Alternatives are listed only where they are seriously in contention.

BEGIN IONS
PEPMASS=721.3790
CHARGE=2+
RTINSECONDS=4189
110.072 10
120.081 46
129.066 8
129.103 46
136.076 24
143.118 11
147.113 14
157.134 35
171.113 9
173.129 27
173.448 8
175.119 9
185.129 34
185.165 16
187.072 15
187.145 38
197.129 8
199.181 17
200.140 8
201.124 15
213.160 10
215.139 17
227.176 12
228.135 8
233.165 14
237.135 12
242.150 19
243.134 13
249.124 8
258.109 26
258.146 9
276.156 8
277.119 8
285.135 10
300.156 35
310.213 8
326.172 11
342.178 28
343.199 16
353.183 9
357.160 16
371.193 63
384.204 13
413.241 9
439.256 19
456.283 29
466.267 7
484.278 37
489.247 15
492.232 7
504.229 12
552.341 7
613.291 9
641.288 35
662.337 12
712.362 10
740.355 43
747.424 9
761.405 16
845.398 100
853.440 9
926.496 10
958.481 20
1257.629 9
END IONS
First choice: IAGELLPC(cam)VFHVS
ID confidence: 0.99
Elemental formula: C66H104N16O18S | Mass error: -0.1 ppm | Matched intensity: 56% | Bonds covered: 7 of 12 | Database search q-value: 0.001 | Precursor neutral mass: 1440.743 Da | Cleavage: one end was not made by the enzyme | Order not shown by the fragments: I1-A2, P7-V9, H11-S13
What each peak is: {"y7": 845.398, "b4": 371.193, "imm. F": 120.081, "int. PC(cam)VFHV": 740.355, "b5": 484.278, "a2": 157.134, "int. PC(cam)VFH": 641.288, "int. GEL": 300.156, "b2": 185.129, "a5": 456.283, "y3": 342.178, "int. AGE": 258.109, "y8": 958.481, "b3": 242.150, "a4": 343.199, "int. PC(cam)V": 357.160, "y4": 489.247, "int. VFH": 384.204, "int. PC(cam)VF": 504.229, "imm. H": 110.072, "y11": 1257.629, "int. GELL": 413.241, "b4-H2O": 353.183, "b5-H2O": 466.267}

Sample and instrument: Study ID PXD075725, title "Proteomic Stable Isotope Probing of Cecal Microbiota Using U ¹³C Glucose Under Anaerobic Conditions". Experimental condition: organism: mouse cecal microbiota; treatment: 100% U-13C glucose labelling; medium: deoxygenated M9 medium with 0.3 g/L sodium thioglycolate; setting: anaerobic incubation. Digestion enzyme: trypsin. The peptide ions were fragmented by HCD; the mass spectrometer was Orbitrap Fusion Lumos.